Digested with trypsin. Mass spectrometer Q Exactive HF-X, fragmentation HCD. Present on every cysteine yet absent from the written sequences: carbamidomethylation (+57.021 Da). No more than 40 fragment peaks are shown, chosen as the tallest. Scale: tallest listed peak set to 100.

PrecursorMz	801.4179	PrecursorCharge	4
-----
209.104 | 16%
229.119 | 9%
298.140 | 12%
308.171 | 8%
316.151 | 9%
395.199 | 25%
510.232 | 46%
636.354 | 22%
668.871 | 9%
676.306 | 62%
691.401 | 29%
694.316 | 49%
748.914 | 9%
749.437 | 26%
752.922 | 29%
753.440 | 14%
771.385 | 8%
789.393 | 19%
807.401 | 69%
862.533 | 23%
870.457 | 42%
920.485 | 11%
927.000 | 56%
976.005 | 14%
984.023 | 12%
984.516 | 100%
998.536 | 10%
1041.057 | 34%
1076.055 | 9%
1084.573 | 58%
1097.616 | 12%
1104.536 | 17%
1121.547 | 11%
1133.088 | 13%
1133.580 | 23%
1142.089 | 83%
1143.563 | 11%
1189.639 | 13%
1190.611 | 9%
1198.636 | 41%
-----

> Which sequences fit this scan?
HAVSDPSILDSLDLNEDER[Label:13C(6)]EVLINNINR[Label:13C(6)] [confident, 99%]

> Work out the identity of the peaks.
y16++: 984.516
y19++: 1142.089
b8: 807.401
b7-H2O: 676.306
y18++: 1084.573
y15++: 927.000
b7: 694.316
b5: 510.232
y14++: 870.457
y20++: 1198.636
y17++: 1041.057
y11++: 691.401
y6: 749.437
b4: 395.199
y19-NH3++: 1133.580
y5: 636.354
b15++: 789.393
b11-H2O: 1104.536
b2: 209.104
y16-NH3++: 976.005
y19-H2O++: 1133.088
LDS-H2O internal: 298.140
b9: 920.485
b20++: 1121.547
y18-NH3++: 1076.055
LDS internal: 316.151
y12++: 748.914
LD internal: 229.119
b3: 308.171

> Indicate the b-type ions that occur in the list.
b2, b3, b4, b5, b7, b8, b9, b15 and b20.

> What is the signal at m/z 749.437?
m/z 749.437 is labelled y6, which refers to the last 6 residues (INNINR), charge 1+.